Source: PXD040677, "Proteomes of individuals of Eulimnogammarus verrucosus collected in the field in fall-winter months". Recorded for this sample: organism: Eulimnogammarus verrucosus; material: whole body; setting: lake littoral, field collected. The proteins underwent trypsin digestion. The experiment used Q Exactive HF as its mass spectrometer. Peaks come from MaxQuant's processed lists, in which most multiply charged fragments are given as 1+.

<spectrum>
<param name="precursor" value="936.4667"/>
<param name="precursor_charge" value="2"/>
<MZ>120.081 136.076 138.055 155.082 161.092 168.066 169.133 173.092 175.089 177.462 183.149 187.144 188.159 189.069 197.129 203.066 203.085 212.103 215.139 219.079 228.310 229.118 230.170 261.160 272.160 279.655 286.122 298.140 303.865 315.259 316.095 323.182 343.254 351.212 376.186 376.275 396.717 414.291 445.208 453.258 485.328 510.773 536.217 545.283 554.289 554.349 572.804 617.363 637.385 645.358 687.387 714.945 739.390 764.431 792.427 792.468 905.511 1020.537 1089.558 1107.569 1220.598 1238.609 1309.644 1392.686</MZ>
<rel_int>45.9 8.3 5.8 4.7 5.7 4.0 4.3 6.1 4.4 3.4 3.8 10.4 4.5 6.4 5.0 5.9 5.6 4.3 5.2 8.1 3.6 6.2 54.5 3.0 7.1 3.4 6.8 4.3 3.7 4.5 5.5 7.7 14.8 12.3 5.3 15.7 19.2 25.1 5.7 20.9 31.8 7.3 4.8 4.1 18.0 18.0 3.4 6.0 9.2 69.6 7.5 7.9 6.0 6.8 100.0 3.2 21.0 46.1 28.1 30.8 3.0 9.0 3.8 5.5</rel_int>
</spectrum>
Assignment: (+229.16)-LAAC(+57.02)FLDSMATLGMAA
Probability correct: 99%
Modified residues: a TMT 6/10/11-plex tag on the N-terminus and carbamidomethylation on C4
Share of listed intensity explained: 72%
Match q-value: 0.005
Measured neutral mass: 1870.919 Da
Specificity: one end was not made by the enzyme
Residues the ladder does not order: T11-M14
Fragment ions: 161.092: y2 | 343.254: b1 | 414.291: b2 | 485.328: b3 | 645.358: b4 | 792.427: b5 | 905.511: b6 | 1020.537: b7 | 1107.569: b8 | 1238.609: b9 | 1309.644: b10 | 1089.558: b8-H2O | 1220.598: b9-H2O | 1392.686: b11-H2O | 315.259: a1 | 617.363: a4 | 764.431: a5 | 155.082: int(AT-H2O) | 173.092: int(AT) | 175.089: int(MA-CO) | 187.144: int(TL-CO) | 189.069: int(GM) | 197.129: int(TL-H2O) | 203.066: int(DS) | 203.085: int(MA) | 215.139: int(TL) | 219.079: int(SM) | 229.118: int(LD) | 261.160: int(FL) | 272.160: int(TLG) | 376.186: int(FLD) | 536.217: int(C(+57.02)FLD) | 120.081: imm. F | 230.170: tag ion